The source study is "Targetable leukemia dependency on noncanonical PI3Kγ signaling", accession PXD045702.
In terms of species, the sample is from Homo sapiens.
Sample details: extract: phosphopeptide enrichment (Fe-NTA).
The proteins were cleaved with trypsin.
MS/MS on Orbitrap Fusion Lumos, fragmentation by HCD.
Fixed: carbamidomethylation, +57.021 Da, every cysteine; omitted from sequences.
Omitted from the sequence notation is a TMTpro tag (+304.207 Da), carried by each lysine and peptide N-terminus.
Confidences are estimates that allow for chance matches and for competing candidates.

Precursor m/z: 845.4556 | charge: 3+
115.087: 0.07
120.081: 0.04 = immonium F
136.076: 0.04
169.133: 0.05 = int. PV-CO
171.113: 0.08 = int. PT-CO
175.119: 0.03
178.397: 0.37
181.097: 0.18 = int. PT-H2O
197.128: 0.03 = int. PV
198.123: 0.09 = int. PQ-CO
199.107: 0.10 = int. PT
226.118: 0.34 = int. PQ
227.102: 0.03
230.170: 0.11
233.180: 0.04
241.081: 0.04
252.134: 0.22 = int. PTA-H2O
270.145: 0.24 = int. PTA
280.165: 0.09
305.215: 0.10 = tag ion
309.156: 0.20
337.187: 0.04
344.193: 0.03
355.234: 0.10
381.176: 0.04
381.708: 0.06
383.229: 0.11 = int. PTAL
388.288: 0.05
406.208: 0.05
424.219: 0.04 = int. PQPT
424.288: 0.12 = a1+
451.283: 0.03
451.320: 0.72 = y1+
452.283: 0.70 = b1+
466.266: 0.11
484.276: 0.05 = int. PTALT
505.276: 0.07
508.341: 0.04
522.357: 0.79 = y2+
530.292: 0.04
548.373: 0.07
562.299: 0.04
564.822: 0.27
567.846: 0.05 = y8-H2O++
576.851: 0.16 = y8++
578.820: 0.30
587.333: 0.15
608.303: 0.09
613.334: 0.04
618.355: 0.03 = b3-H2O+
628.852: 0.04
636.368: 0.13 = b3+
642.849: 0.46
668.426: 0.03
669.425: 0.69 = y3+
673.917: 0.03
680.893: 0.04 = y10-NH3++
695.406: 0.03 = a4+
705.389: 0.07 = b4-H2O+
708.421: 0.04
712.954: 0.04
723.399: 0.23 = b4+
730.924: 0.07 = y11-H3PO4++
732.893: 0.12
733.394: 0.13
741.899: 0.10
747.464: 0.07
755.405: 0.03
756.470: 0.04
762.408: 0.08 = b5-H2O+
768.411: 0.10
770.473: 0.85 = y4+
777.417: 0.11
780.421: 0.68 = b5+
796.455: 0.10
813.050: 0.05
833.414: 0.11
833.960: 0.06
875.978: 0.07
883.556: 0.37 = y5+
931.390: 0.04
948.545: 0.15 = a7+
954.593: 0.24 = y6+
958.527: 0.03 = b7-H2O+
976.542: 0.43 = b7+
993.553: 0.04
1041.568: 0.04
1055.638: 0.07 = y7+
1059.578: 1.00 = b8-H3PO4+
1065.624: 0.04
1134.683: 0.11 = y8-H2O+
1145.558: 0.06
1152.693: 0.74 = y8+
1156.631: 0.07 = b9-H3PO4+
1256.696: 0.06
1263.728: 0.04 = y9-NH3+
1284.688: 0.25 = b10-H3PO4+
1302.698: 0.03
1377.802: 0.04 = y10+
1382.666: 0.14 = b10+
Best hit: FPSSGPVT(ph)PQPTALTFAK
Chance of being right: 99%
Mods: phosphorylation on T8 | Calculated mass: 2533.3479 Da | Source protein: Lipid droplet-regulating VLDL assembly factor AUP1 (AUP1, Q9Y679) | Residues: 360-377 | Protein's organism: Homo sapiens | Observed mass: 2533.345 Da